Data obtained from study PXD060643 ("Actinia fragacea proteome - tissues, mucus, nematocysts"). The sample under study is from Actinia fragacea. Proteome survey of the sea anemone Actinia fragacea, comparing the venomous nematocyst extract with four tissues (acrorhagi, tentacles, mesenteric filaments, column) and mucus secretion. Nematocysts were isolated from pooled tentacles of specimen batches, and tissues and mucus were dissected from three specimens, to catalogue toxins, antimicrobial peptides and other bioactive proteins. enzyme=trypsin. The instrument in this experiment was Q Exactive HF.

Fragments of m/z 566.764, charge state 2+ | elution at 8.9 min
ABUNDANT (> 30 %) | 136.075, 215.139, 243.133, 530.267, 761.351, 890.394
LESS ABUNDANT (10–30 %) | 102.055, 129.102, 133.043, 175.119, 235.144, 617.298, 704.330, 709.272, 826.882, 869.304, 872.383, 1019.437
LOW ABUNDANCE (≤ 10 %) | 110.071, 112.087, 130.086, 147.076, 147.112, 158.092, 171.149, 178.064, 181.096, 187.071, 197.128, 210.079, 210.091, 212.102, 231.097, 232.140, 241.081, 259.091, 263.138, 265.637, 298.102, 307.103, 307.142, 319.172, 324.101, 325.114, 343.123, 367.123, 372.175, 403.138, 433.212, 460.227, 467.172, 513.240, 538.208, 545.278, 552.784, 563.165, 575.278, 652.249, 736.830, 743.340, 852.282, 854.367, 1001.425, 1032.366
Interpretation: LEEGSSPNSGR
Match confidence: 0.99
PTMs: none
Calculated mass: 1131.5156 Da
Intensity explained: 63%
Cleavages seen: 10 of 10
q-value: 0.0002
Measured neutral mass: 1131.513 Da
Residues whose order the peaks leave open: none
Peak annotations:
- 102.055: imm E
- 112.087: imm R-NH3
- 158.092: y1-NH3
- 175.119: y1
- 187.071: int(EG)
- 212.102: int(PN)
- 215.139: a2
- 231.097: int(EE-CO)
- 232.140: y2
- 241.081: int(EE-H2O)
- 243.133: b2
- 259.091: int(EE)
- 265.637: y5++
- 319.172: y3
- 372.175: b3
- 433.212: y4
- 513.240: y5-NH3
- 530.267: y5
- 617.298: y6
- 704.330: y7
- 743.340: y8-H2O
- 761.351: y8
- 872.383: y9-H2O
- 890.394: y9
- 1001.425: y10-H2O
- 1019.437: y10